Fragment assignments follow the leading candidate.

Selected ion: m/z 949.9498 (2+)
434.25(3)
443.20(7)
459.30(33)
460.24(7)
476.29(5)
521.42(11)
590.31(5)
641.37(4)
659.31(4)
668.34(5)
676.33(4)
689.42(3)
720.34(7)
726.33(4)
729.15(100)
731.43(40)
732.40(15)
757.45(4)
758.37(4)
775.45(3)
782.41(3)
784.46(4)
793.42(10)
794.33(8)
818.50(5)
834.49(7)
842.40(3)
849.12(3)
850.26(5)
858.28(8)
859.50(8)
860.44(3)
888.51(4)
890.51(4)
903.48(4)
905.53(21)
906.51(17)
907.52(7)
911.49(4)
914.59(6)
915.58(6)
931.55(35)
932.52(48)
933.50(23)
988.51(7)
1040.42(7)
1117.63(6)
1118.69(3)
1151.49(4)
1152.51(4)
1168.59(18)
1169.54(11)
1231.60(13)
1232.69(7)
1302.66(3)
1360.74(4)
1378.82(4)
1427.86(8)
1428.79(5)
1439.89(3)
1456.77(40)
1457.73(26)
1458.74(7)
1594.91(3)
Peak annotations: 434.25 [y4]; 521.42 [y5 +S]; 731.43 [y7 +PL]; 859.50 [y8 +Q]; 988.51 [y9 +E]; 1117.63 [y10 +E]; 1231.60 [y11 +N]; 1302.66 [y12 +A]; 1456.77 [y14 +PG]; 729.15 [y14²⁺]; 793.42 [y15²⁺ +E]; 914.59 [y17²⁺ +IE]; 443.20 [b4]; 668.34 [b7 +PGA]; 782.41 [b8 +N]; 911.49 [b9 +E]; 1040.42 [b10 +E]; 1168.59 [b11 +Q]; 1378.82 [b13 +PL]; 842.40 [y8-NH3]; 905.53 [y17-H2O²⁺]; 1151.49 [b11-NH3]; 1360.74 [b13-H2O]; 732.40 [y7 13C]; 860.44 [y8 13C]; 1118.69 [y10 13C]; 1169.54 [b11 13C]; 1232.69 [y11 13C]; 1457.73 [y14 13C]
Best candidate: AIEEPGANEEQPLSEASK
How sure: secure, 99%
Close rivals: n/a
Monoisotopic mass: 1897.8905 Da
Matched intensity: 56%
Bond coverage: 11 of 17
Observed mass: 1897.885 Da
Cleavage: one end was not made by the enzyme
Residues whose order the peaks leave open: I2-E3, P5-G6, P12-L13, E15-K18

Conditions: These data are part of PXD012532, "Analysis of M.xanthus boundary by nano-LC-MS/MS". The sample analysed here came from Myxococcus xanthus DK 1622. Conditions of this sample: strain: DK1622; material: colony cells from interaction zone; medium: CTT agar (1.5%); pairing: wild type with wild type (non-boundary); genotype: wild type. Digestion enzyme: trypsin. Which instrument and fragmentation? LTQ Orbitrap Velos and CID. The fragment scans are low resolution (about ±0.5 m/z).